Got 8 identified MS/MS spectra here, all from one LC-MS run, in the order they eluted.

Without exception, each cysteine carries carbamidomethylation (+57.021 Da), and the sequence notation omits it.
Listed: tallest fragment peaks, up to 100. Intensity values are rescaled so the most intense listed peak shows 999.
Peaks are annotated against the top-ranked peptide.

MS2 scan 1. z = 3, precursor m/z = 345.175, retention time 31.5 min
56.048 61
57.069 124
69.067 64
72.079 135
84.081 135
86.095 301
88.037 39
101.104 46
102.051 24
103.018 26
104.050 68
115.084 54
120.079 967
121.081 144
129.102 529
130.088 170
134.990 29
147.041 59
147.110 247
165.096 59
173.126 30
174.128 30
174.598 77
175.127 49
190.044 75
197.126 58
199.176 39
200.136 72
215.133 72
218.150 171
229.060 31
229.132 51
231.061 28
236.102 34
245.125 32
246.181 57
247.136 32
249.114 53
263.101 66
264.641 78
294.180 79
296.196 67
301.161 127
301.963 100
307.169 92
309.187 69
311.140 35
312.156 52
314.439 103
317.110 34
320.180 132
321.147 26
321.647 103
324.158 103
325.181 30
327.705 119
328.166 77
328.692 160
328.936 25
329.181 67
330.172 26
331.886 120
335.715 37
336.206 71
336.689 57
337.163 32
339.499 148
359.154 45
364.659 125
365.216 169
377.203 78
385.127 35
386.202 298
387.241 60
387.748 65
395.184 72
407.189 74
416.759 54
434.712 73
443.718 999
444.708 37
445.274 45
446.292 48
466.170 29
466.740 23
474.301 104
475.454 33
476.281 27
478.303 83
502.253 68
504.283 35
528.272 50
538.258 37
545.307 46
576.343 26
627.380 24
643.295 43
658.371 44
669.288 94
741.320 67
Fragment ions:
- 147.110: y1
- 218.150: y2
- 365.216: y3
- 528.272: y4
- 264.641: y4(2+)
- 328.692: y5(2+)
- 386.202: y6(2+)
- 443.718: y7(2+)
- 263.101: b2
- 669.288: b5
- 129.102: y1-H2O
- 130.088: y1-NH3
- 174.598: y3-NH3(2+)
- 320.180: y5-NH3(2+)
- 377.203: y6-H2O(2+)
- 434.712: y7-H2O(2+)
- 339.499: precursor-NH3(3+)
- 231.061: int. DD
- 359.154: int. DDK
- 407.189: int. DKY
- 84.081: immonium K-NH3
- 120.079: immonium F
- 121.081: immonium F isotope
Match: FDDKYFAK
Confidence in the match: good
Other possibilities: -

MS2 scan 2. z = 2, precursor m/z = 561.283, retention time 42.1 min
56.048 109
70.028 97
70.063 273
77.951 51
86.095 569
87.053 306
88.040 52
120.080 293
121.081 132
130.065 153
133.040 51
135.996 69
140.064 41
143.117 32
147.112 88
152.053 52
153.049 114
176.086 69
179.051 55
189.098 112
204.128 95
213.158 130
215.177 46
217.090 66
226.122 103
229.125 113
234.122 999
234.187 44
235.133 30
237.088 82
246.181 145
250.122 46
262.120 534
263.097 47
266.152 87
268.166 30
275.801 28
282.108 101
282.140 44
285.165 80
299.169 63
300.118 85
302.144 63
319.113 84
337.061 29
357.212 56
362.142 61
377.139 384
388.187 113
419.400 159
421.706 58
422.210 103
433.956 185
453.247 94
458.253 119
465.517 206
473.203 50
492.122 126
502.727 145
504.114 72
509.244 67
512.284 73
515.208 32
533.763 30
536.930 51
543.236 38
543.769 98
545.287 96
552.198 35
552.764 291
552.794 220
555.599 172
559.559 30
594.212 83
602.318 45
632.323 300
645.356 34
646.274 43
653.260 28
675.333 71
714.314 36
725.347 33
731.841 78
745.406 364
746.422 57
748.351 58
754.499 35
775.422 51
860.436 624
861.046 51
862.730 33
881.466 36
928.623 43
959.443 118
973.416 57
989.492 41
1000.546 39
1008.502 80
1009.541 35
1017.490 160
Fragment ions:
- 147.112: y1
- 246.181: y2
- 458.253: y4
- 545.287: y5
- 632.323: y6
- 745.406: y7
- 860.436: y8
- 262.120: b2
- 377.139: b3
- 422.210: y8-NH3(2+)
- 989.492: y9-H2O
- 473.203: b4-NH3
- 646.274: b6-H2O
- 234.122: a2
- 552.764: precursor-NH3(2+)
- 282.108: int. SPD-H2O
- 300.118: int. SPD
- 70.063: immonium P
- 86.095: immonium L/I
- 88.040: immonium D
- 120.080: immonium F
Match: NFDLSSPDVK
Confidence in the match: good
Other possibilities: -

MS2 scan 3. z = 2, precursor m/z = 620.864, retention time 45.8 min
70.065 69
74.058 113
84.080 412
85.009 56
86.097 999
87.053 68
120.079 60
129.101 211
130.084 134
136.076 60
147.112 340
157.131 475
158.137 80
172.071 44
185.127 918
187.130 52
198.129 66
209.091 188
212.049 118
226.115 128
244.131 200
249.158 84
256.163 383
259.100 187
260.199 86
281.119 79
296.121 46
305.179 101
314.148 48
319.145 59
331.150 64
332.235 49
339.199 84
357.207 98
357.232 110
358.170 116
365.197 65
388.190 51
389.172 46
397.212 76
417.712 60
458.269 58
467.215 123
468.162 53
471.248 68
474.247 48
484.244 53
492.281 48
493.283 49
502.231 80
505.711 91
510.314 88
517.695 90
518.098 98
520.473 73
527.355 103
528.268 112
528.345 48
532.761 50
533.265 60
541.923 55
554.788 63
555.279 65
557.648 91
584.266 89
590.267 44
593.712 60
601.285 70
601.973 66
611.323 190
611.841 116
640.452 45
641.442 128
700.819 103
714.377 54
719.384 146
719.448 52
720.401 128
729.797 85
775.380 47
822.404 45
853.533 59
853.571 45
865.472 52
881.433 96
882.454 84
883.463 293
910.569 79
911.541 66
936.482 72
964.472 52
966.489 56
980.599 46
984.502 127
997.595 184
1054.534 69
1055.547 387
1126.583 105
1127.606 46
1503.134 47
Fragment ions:
- 147.112: y1
- 260.199: y2
- 527.355: y5
- 910.569: y9
- 997.595: y10
- 244.131: b2
- 388.190: b4
- 502.231: b5
- 601.285: b6
- 714.377: b7
- 129.101: y1-H2O
- 130.084: y1-NH3
- 226.115: b2-H2O
- 584.266: b6-NH3
- 397.212: b8-H2O(2+)
- 358.170: int. SGNV
- 70.065: immonium P
- 84.080: immonium K-NH3
- 86.097: immonium L/I
Match: DKSGNVLPVALK
Confidence in the match: firm
Other possibilities: -
Probable second peptide in the scan: IAATYSDVLSAK [z=2] - b2 185.127, b3 256.163, y3 305.179, y8 882.454, y10 1054.534

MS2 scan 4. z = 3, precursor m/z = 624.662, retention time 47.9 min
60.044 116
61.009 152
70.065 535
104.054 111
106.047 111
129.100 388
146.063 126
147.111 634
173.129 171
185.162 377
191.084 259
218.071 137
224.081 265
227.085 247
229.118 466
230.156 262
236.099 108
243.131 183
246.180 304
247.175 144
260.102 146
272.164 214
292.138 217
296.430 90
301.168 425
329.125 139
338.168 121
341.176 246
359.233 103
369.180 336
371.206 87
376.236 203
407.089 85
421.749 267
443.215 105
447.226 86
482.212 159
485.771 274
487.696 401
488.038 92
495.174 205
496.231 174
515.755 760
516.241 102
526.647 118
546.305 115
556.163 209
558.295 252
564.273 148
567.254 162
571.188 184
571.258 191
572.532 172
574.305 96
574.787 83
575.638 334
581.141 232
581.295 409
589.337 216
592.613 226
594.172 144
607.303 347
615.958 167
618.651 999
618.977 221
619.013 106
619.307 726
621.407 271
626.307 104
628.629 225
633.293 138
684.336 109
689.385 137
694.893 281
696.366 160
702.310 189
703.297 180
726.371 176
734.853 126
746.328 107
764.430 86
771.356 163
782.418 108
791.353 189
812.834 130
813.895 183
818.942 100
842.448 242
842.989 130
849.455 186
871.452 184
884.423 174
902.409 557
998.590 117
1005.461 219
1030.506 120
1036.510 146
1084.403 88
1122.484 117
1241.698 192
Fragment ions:
- 147.111: y1
- 246.180: y2
- 842.448: y8
- 485.771: y9(2+)
- 1241.698: y12
- 694.893: y13(2+)
- 702.310: b6
- 902.409: b8
- 1030.506: b9
- 515.755: b9(2+)
- 564.273: b10(2+)
- 813.895: b15(2+)
- 129.100: y1-H2O
- 818.942: y15-NH3(2+)
- 329.125: b3-H2O
- 191.084: a2
- 618.651: precursor-H2O(3+)
- 618.977: precursor-NH3(3+)
- 60.044: immonium S
- 70.065: immonium P
- 104.054: immonium M
Match: MSQHFASLKPGDVVEVK
Confidence in the match: good
Other possibilities: -

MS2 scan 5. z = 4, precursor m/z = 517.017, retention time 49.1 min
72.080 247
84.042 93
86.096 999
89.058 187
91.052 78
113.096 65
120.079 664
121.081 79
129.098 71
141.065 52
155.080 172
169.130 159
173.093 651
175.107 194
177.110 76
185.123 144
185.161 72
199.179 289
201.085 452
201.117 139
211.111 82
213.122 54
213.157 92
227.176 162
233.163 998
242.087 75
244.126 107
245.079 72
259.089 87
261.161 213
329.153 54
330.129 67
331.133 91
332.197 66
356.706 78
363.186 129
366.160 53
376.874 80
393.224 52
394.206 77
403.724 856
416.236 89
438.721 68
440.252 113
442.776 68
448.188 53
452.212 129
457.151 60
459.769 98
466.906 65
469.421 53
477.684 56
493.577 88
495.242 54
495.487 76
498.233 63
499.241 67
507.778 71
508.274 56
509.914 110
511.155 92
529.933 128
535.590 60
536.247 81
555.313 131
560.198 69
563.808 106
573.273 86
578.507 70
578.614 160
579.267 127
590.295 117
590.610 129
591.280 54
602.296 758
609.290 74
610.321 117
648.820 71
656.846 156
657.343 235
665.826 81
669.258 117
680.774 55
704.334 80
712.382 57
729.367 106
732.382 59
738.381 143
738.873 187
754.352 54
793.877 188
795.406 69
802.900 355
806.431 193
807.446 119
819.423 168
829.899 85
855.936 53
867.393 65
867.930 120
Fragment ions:
- 363.186: y3
- 356.706: y6(2+)
- 563.808: y10(2+)
- 656.846: y12(2+)
- 738.381: y13(2+)
- 802.900: y14(2+)
- 578.614: y15(3+)
- 602.296: y16(3+)
- 261.161: b2
- 332.197: b3
- 173.093: y3-H2O(2+)
- 729.367: y13-H2O(2+)
- 233.163: a2
- 330.129: int. AEE
- 72.080: immonium V
- 86.096: immonium L/I
- 120.079: immonium F
- 121.081: immonium F isotope
- 657.343: y12(2+) isotope
Match: FIAEEYADKGTQLVHSEK
Confidence in the match: good
Other possibilities: -

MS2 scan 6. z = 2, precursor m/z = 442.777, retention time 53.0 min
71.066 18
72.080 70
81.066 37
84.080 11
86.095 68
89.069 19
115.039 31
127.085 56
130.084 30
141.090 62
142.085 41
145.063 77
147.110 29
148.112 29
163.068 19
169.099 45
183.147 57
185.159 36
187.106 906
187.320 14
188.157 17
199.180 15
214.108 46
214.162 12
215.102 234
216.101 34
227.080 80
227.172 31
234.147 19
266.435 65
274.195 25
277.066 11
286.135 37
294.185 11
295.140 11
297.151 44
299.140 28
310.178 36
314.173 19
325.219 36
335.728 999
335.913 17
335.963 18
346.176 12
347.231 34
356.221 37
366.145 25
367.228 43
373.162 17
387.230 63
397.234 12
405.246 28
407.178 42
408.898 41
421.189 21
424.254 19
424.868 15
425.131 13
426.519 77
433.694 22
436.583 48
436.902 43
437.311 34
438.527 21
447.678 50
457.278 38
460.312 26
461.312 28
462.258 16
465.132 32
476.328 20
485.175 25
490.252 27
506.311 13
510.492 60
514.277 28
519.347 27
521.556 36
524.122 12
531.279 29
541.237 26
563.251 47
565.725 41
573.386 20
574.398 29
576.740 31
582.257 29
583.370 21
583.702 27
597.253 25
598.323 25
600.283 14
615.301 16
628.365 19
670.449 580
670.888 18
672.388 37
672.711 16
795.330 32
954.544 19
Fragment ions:
- 234.147: y2
- 347.231: y3
- 460.312: y4
- 573.386: y5
- 670.449: y6
- 335.728: y6(2+)
- 215.102: b2
- 130.084: y1-NH3
- 187.106: a2
- 437.311: int. PLLI
- 72.080: immonium V
- 84.080: immonium K-NH3
- 86.095: immonium L/I
Match: DVPLLISK
Confidence in the match: firm
Other possibilities: -

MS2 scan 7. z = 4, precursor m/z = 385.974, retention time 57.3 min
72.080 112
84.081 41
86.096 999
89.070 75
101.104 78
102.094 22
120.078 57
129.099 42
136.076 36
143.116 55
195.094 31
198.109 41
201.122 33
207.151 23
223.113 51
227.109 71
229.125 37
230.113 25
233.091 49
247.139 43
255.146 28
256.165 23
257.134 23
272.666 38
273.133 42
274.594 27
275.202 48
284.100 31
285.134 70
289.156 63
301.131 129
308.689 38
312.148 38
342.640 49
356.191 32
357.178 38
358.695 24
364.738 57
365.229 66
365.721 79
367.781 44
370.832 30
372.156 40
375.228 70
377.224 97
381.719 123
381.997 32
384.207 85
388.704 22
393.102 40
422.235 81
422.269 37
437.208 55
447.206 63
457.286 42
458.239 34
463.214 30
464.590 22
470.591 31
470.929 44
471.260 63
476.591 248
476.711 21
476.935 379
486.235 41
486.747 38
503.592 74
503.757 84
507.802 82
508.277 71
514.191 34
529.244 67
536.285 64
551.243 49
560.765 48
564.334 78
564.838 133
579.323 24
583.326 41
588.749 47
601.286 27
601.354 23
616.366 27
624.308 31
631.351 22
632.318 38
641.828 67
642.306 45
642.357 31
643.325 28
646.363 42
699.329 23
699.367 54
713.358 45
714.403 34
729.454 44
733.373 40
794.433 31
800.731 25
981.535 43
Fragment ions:
- 275.202: y2
- 422.269: y3
- 616.366: y5
- 729.454: y6
- 365.229: y6(2+)
- 564.334: y10(2+)
- 714.403: y12(2+)
- 476.591: y12(3+)
- 713.358: b6
- 357.178: b6(2+)
- 255.146: b4-H2O(2+)
- 624.308: b5-H2O
- 794.433: b7-H2O
- 381.719: precursor-NH3(4+)
- 529.244: int. YHLD
- 72.080: immonium V
- 84.081: immonium K-NH3
- 86.096: immonium L/I
- 120.078: immonium F
- 136.076: immonium Y
Match: LYHLDAVLGHFKK
Confidence in the match: good
Other possibilities: -

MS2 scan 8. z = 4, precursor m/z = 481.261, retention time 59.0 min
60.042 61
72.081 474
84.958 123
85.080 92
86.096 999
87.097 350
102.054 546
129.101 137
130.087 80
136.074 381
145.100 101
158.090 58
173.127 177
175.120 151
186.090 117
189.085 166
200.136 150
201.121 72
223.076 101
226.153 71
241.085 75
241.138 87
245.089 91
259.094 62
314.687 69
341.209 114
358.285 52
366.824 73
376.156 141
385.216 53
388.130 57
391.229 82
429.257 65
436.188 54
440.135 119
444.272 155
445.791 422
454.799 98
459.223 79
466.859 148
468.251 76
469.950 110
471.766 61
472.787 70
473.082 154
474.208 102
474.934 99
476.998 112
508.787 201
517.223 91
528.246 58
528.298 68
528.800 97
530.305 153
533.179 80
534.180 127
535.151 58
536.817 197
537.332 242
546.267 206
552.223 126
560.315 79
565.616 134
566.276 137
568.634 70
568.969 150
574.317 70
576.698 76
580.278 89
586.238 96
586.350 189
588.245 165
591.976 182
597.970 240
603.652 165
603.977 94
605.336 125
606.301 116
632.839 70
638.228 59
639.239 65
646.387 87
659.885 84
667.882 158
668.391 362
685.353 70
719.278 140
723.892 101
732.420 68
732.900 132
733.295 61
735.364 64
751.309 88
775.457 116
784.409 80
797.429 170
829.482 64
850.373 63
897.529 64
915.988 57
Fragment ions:
- 444.272: y7(2+)
- 536.817: y9(2+)
- 586.350: y10(2+)
- 667.882: y11(2+)
- 201.121: b2
- 588.245: b5
- 751.309: b6
- 850.373: b7
- 129.101: y1-H2O
- 130.087: y1-NH3
- 314.687: y5-H2O(2+)
- 528.298: y9-NH3(2+)
- 723.892: y12-NH3(2+)
- 733.295: b6-H2O
- 173.127: a2
- 476.998: precursor-NH3(4+)
- 388.130: int. EEE
- 72.081: immonium V
- 86.096: immonium L/I
- 102.054: immonium E
- 136.074: immonium Y
Match: ISEEEYVNAIKEEIKK
Confidence in the match: good
Other possibilities: -

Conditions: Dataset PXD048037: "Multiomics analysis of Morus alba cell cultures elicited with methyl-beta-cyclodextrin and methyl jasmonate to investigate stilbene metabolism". organism=Morus alba. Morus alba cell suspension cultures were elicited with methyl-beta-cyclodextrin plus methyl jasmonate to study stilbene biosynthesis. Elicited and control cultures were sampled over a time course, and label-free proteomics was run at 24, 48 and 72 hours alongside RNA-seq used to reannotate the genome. Proteolysis was carried out with trypsin. How were the spectra acquired? On 6550 iFunnel Q-TOF LC/MS, using CID.